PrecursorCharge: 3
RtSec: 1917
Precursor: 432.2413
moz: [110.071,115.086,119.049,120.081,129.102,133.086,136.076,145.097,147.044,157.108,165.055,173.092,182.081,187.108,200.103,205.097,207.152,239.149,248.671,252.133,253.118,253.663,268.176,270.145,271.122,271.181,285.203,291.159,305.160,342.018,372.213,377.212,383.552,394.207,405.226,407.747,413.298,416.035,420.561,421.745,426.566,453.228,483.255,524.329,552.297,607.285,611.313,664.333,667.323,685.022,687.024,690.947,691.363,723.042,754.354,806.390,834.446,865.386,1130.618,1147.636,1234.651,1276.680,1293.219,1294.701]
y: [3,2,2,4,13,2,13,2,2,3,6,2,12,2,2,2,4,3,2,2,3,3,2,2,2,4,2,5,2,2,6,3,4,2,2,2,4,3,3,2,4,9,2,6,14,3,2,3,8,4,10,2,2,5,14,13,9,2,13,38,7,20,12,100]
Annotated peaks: y3 = 453.228; y4 = 552.297; y5 = 667.323; y6 = 754.354; b2 = 285.203; b3 = 413.298; b3^2 = 207.152; b4^2 = 271.181; b6^2 = 372.213; b7^2 = 421.745; y2-17 = 305.160; y7-17 = 865.386; b2-17 = 268.176; b4-17 = 524.329; precursor-17^3 = 426.566; precursor = 1294.701; imm. F = 120.081
Call: RKKQSDVMRF
Confidence: high
Other possibilities: n/a
Elemental formula: C55H95N19O15S
Error: +3.5 ppm
Explained intensity: 43%
Backbone bonds with an ion: 6 of 9
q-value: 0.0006
Observed mass: 1293.702 Da
Residues the ladder does not order: R1-K2, M8-F10

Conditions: Source species: Homo sapiens. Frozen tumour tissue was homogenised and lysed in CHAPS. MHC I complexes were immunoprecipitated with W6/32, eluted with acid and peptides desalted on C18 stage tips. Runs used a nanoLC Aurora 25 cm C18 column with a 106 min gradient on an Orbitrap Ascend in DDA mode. Sample conditions: material: primary tumor tissue (colon); clinical group: colorectal adenocarcinoma; extract: HLA class I peptides (W6/32 immunoprecipitation). Data were acquired on peptides that had not been treated with a protease. Run on Orbitrap Ascend.